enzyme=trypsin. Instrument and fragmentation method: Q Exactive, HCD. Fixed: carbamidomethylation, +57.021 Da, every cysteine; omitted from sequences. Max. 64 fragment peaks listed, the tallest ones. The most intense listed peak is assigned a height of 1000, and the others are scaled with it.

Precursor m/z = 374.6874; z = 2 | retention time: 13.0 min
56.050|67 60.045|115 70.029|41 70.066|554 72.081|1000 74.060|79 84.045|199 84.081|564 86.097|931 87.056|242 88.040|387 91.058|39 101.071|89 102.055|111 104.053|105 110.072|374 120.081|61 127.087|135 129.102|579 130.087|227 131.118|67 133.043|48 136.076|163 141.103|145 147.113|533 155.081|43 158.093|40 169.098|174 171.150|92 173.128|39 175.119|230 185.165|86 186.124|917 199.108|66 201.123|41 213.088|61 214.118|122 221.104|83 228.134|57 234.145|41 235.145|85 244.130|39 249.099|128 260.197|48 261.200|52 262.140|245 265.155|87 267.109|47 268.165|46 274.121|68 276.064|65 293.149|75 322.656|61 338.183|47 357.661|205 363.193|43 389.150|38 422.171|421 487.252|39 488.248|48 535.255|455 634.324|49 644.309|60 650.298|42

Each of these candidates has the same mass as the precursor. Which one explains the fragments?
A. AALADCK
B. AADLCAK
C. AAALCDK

Option C, AAALCDK. For the b and y ions, the match counts are 2 for A, 1 for B and 5 for C.

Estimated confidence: high
Fragment annotation:
86.097 → imm. L/I
186.124 → a3
129.102 → y1-H2O
84.081 → imm. K-NH3
147.113 → y1
535.255 → y4
422.171 → y3
88.040 → imm. D
262.140 → y2
130.087 → y1-NH3
214.118 → b3
133.043 → imm. C(cam)
244.130 → y2-H2O
389.150 → LCD internal